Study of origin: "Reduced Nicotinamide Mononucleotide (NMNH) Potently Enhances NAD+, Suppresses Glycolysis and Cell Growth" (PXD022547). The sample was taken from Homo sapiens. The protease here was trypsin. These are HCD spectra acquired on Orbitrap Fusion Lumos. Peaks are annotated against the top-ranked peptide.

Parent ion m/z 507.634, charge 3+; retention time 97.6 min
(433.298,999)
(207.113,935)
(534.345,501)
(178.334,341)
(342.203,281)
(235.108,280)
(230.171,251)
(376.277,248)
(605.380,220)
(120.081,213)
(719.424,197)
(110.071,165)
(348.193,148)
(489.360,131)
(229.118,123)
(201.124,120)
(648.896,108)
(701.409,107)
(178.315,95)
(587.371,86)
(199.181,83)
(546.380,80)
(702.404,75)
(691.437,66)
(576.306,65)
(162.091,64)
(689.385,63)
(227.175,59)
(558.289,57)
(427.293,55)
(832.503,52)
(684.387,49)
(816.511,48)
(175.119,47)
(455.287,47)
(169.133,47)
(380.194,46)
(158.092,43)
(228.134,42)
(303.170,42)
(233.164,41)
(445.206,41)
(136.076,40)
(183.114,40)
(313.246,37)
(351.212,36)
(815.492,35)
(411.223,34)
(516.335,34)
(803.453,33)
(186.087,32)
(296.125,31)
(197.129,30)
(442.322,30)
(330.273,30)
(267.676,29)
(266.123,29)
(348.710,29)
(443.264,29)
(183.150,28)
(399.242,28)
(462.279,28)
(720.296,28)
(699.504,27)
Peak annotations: 376.28 is y1 +K(+229.16), 433.30 is y2 +G, 534.35 is y3 +T, 267.68 is y3^2+, 605.38 is y4 +A, 719.42 is y5 +N, 832.50 is y6 +L, 235.11 is b2 +SF, 348.19 is b3 +L, 576.31 is b5 +LD, 689.39 is b6 +L, 516.34 is y3-18, 587.37 is y4-18, 701.41 is y5-18, 702.40 is y5-17, 351.21 is y5-18^2+, 815.49 is y6-17, 443.26 is b4-18, 558.29 is b5-18, 207.11 is a2, 158.09 is int. NA-28, 186.09 is int. NA, 199.18 is int. LL-28, 201.12 is int. LD-28, 227.18 is int. LL, 228.13 is int. LN, 229.12 is int. LD, 342.20 is int. LLD, 455.29 is int. LLDL, 120.08 is immonium F, 230.17 is tag ion
Plausible peptides:
#1 SFLLDLLNATGK(+229.16) (99%)
PTMs: a TMT 6/10/11-plex tag on K12
Calculated monoisotopic mass: 1519.8813 Da
Cleavages seen: 9 of 11
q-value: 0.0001
Protein's organism: Homo sapiens
Neutral mass: 1519.880 Da